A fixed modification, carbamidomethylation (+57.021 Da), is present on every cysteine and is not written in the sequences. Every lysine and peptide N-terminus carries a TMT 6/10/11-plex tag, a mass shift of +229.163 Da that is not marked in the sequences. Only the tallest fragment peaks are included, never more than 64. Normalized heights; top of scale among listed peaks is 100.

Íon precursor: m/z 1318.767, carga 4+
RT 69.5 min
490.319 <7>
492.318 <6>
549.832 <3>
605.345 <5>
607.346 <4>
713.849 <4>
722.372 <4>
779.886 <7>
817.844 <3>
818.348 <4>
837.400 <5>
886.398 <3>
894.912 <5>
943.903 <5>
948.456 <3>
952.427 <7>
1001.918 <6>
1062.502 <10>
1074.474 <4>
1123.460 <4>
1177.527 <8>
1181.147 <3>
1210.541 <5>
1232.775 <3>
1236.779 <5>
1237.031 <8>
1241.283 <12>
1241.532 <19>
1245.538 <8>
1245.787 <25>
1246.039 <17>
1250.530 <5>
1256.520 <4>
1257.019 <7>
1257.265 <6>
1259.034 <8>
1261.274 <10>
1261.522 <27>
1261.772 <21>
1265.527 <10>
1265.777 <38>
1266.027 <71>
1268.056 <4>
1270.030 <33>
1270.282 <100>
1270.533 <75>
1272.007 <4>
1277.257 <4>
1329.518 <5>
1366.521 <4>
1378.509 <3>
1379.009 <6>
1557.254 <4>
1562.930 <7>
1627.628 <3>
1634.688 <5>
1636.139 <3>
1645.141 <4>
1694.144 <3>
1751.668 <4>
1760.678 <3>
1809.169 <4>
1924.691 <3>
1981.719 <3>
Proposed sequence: KVIS(+79.97)DDDDDDDDDENS(+79.97)NDDNKS(+79.97)EDNNNDDNNNDDNK
Chance of being right: 85%
Alternative assignments: -
Calculated mass: 5271.0403 Da | Matched intensity: 19% | Backbone bonds with an ion: 11 of 35 | Protein match: SNF2 helicase, putative (PF3D7_0624600, C6KT82) | Location: 892-927 | Species: Plasmodium falciparum | Neutral mass: 5271.039 Da | Order not shown by the fragments: K1-D8, E14-D19, N20-D24, N25-D28, N31-D33, N35-K36
Assigned peaks:
- y2+, 490.319
- b5-H3PO4++, 492.318
- b6-H3PO4++, 549.832
- y3+, 605.345
- b7-H3PO4++, 607.346
- b8++, 713.849
- b9-H3PO4++, 722.372
- b10-H3PO4++, 779.886
- y12++, 817.844
- y12++ isotope, 818.348
- b11-H3PO4++, 837.400
- b11++, 886.398
- b12-H3PO4++, 894.912
- b12++, 943.903
- y6+, 948.456
- b13-H3PO4++, 952.427
- y7+, 1062.502
- y8+, 1177.527
- y17-NH3++, 1250.530
- y17++, 1259.034
- b18-H3PO4++, 1272.007
- b19-H3PO4++, 1329.518
- b19++, 1378.509
- b19++ isotope, 1379.009
- y23-NH3++, 1627.628
- y12+, 1634.688
- y23++, 1636.139

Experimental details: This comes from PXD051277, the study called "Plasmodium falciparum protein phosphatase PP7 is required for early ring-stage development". Organism of origin: Plasmodium falciparum 3D7. Sample details: strain: 3D7 DiCre PP7-HA:loxP; material: schizonts (saponin-lysed parasite pellet); medium: RPMI 1640 with Albumax II in human erythrocytes; extract: SMOAC phosphopeptide enrichment, basic reversed-phase fractionation; tmt channels: vehicle (DMSO) vs rapamycin-induced PP7 disruption, 5 each; fraction: fraction 4. Protease used: trypsin. Instrument used: Orbitrap Eclipse. Fragmentation used: CID.